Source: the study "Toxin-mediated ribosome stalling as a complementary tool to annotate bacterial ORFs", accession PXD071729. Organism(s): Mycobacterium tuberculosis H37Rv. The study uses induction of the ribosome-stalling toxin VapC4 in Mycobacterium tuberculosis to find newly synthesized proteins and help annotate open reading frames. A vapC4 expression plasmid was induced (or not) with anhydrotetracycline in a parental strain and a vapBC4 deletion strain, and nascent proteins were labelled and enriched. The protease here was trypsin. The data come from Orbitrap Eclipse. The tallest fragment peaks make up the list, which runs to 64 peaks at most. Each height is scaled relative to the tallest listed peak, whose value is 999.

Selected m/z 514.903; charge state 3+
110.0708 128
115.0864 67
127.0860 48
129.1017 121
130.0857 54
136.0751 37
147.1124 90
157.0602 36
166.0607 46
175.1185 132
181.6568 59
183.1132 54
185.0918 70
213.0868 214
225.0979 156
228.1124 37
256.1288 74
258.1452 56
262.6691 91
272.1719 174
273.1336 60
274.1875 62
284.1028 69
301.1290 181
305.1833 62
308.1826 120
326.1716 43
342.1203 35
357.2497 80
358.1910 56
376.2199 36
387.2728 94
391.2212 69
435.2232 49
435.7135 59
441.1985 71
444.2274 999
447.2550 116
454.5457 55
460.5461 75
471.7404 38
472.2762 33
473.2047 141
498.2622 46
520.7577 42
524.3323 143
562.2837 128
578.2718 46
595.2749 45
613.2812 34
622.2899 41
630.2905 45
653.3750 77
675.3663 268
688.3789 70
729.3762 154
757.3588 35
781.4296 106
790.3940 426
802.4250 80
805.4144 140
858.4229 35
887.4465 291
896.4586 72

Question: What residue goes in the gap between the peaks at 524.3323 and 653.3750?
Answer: Spacing 129.0427 -> glutamate (E), residue mass 129.0426.

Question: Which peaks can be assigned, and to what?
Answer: y1 +R 175.1185, y2 +V 274.1875, y3 +L 387.2728, y4 +H 524.3323, y4++ 262.6691, y5 +E 653.3750, y7 +GA 781.4296, y7++ 391.2212, y8 +D 896.4586, y10++ +GS 520.7577, y11++ +D 578.2718, y13+++ +HS 460.5461, b2 +YH 301.1290, y12-NH3++ 613.2812, a2 273.1336, immonium H 110.0708, immonium Y 136.0751

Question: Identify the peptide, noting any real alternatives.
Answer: YHSDGSDGAEHLVR (confidence 99%)